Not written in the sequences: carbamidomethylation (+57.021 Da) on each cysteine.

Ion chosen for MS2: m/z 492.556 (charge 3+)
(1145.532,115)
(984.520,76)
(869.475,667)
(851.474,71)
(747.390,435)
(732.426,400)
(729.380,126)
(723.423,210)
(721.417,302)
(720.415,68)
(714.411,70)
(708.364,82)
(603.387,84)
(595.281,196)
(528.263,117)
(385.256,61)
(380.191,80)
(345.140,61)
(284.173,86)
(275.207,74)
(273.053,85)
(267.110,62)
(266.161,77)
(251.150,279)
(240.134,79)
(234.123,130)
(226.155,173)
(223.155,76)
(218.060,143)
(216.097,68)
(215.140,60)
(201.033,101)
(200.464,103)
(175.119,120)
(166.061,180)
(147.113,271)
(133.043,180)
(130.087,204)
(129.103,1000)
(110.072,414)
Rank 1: GCITNNCKPM[Oxidation]HK (prob. 90%)
Mods: oxidation on M10; Chemical formula: C58H98N20O19S3; Calculated monoisotopic mass: 1474.6479 Da; Explained intensity: 36%; Cleavages seen: 5 of 11; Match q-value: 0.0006; Order not shown by the fragments: G1-C2, T4-K8, P9-M10
Explained peaks:
129.103 → y1-H2O
110.072 → imm(H)
147.113 → y1
130.087 → y1-NH3
133.043 → imm(C(cam))
218.060 → b2
528.263 → y4
1145.532 → y9
284.173 → y2
266.161 → y2-H2O
Likely also present: IHETNLKK/2 at m/z 491.79, with b2 251.150, y2 275.207, b3 380.191, b5 595.281, y5 603.387, y6 732.426

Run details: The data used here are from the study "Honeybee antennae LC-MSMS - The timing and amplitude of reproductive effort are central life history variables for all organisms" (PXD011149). The sample was obtained from Apis mellifera. Enzymatic digestion was performed using trypsin. Acquisition was done on Q Exactive.